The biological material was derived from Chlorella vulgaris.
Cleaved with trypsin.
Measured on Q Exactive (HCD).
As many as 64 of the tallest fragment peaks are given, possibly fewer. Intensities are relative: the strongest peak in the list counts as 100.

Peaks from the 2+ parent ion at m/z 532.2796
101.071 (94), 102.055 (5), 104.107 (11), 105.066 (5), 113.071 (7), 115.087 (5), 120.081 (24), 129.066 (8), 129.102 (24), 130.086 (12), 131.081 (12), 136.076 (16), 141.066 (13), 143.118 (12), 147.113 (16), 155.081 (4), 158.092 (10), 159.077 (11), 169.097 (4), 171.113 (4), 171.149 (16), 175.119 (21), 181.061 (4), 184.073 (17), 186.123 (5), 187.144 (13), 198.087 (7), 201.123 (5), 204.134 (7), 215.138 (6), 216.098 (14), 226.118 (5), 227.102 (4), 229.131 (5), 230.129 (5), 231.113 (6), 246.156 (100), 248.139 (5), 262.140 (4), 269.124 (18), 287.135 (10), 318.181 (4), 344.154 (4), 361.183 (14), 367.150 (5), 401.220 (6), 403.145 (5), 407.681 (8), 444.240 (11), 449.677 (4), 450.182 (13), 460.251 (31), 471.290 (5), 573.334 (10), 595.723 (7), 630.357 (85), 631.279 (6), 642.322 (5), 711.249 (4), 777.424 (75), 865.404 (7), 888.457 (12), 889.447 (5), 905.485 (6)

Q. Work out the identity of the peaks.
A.
* 175.119 = y1 +R
* 246.156 = y2 +A
* 361.183 = y3 +D
* 460.251 = y4 +V
* 573.334 = y5 +I
* 630.357 = y6 +G
* 777.424 = y7 +F
* 905.485 = y8 +Q
* 159.077 = b2 +AS
* 287.135 = b3 +Q
* 889.447 = b9
* 158.092 = y1-NH3
* 229.131 = y2-NH3
* 344.154 = y3-NH3
* 888.457 = y8-NH3
* 444.240 = y8-H2O++
* 141.066 = b2-H2O
* 269.124 = b3-H2O
* 131.081 = a2
* 143.118 = internal GI-CO
* 171.113 = internal GI
* 198.087 = internal SQ-H2O
* 216.098 = internal SQ
* 318.181 = internal FGI
* 101.071 = immonium Q
* 120.081 = immonium F

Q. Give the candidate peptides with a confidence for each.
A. ASQFGIVDAR
Confidence: almost certain, 99%

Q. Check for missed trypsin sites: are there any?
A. It has none.

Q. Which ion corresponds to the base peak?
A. It is y2 at m/z 246.156: the last 2 residues (AR), charge 1+.